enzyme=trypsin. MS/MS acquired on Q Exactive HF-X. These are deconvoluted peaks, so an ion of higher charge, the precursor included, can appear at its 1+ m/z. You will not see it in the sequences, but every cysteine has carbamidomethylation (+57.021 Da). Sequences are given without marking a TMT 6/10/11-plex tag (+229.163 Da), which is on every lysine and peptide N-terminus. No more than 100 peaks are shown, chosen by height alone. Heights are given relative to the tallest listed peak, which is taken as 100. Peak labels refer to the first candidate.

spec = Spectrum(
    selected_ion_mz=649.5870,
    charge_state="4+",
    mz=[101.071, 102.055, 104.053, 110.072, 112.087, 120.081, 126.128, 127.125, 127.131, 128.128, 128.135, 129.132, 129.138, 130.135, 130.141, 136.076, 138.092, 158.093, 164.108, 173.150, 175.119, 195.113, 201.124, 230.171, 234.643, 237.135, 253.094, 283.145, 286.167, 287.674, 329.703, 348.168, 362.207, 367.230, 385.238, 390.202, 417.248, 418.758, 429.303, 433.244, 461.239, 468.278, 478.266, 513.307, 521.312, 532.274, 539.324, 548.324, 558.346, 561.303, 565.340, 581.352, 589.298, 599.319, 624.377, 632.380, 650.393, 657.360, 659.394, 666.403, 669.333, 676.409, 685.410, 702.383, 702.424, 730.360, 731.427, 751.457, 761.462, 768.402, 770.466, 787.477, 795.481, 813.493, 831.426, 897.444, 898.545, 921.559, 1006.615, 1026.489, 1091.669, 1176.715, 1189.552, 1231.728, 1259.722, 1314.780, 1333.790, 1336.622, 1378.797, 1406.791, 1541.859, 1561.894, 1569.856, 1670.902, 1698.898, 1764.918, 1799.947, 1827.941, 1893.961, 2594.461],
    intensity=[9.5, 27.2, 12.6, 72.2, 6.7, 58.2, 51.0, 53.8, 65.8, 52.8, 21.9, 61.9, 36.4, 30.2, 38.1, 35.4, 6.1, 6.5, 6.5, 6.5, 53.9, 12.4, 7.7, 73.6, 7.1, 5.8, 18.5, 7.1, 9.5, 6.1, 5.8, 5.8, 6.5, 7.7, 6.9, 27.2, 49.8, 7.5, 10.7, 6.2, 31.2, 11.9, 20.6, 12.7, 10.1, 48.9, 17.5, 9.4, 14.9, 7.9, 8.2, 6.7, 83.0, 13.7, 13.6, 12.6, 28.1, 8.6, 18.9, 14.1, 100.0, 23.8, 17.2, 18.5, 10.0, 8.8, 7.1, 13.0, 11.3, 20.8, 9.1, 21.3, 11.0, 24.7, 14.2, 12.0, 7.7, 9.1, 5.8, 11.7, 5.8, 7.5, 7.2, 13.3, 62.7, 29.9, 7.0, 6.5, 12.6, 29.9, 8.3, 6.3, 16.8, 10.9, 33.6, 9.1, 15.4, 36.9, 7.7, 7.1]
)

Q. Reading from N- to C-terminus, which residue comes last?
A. Arginine, i.e. R.

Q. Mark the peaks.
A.
mz,ion
175.119,y1
417.248,y3
532.274,y4
669.333,y5
768.402,y6
897.444,y7
1026.489,y8
1189.552,y9
1336.622,y10
1764.918,y12
1893.961,y13
390.202,b1
461.239,b2
589.298,b3
702.383,b4
831.426,b5
1259.722,b7
1406.791,b8
1569.856,b9
1698.898,b10
1827.941,b11
158.093,y1-NH3
362.207,a1
433.244,a2
561.303,a3
1231.728,a7
1378.797,a8
1541.859,a9
1670.902,a10
1799.947,a11
237.135,VH internal
253.094,HD internal
429.303,AK internal
558.346,EAK internal
101.071,imm(Q)
102.055,imm(E)
110.072,imm(H)
112.087,imm(R-NH3)
120.081,imm(F)
136.076,imm(Y)
230.171,cleaved tag
126.128,tag reporter
127.125,tag reporter
127.131,tag reporter
128.128,tag reporter
128.135,tag reporter
129.132,tag reporter
129.138,tag reporter
130.135,tag reporter
130.141,tag reporter

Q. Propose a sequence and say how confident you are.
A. CAQIEAKFYEEVHDLER - secure, 99%